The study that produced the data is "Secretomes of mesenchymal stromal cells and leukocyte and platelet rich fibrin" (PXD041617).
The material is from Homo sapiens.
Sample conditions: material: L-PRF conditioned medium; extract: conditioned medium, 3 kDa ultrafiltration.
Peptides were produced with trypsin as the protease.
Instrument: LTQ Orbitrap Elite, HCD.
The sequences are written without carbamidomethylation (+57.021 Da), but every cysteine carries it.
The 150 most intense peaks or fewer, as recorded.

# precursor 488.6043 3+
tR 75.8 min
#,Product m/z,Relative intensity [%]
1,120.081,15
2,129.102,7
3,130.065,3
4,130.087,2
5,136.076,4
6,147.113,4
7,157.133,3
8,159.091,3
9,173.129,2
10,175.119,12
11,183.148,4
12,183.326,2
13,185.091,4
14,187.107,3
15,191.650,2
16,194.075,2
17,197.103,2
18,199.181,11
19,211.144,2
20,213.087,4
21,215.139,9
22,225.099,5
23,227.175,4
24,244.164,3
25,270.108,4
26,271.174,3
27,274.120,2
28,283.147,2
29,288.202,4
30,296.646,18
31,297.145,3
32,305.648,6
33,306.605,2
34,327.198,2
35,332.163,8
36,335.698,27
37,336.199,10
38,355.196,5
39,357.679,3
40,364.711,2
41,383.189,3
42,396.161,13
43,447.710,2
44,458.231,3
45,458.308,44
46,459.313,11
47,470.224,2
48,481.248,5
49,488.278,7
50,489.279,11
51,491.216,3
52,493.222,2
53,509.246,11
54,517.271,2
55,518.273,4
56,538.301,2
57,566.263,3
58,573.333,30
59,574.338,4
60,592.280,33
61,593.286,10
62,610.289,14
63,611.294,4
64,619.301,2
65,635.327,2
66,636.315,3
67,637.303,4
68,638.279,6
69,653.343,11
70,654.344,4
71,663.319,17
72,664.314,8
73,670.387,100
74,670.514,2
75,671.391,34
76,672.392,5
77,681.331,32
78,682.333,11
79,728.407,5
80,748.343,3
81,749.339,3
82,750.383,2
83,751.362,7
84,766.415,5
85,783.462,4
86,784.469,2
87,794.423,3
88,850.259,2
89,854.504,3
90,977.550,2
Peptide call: HSNGLTALPDGLLR
Certainty: 0.99
Theoretical neutral mass: 1462.7892 Da; Backbone bonds with an ion: 10 of 13; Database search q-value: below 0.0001; Source protein: Platelet glycoprotein V (GP5, P40197); Protein positions: 347-360; Species: Homo sapiens; Measured neutral mass: 1462.791 Da; Specificity: one end was not made by the enzyme
Assigned peaks: y1 (175.119) | y2 (288.202) | y4 (458.308) | y5 (573.333) | y6 (670.387) | y6^2+ (335.698) | y7 (783.462) | y8 (854.504) | b2 (225.099) | b4 (396.161) | b5 (509.246) | b6 (610.289) | b6^2+ (305.648) | b7 (681.331) | b8 (794.423) | y2-NH3 (271.174) | b6-H2O (592.280) | b6-H2O^2+ (296.646) | b7-H2O (663.319) | b7-H2O^2+ (332.163) | a2 (197.103) | a5 (481.248) | a8 (766.415) | int(LP-CO) (183.148) | int(PD-CO) (185.091) | int(LL-CO) (199.181) | int(LP) (211.144) | int(PD) (213.087) | int(LT) (215.139) | int(LL) (227.175) | int(PDG) (270.108) | int(LPDG) (383.189) | b6-H2O^2+ 13C (297.145) | y6^2+ 13C (336.199) | y4 13C (459.313) | y5 13C (574.338) | b6-H2O 13C (593.286) | b6 13C (611.294) | y6 13C (671.391) | y6 13C2 (672.392) | b7 13C (682.333) | y7 13C (784.469)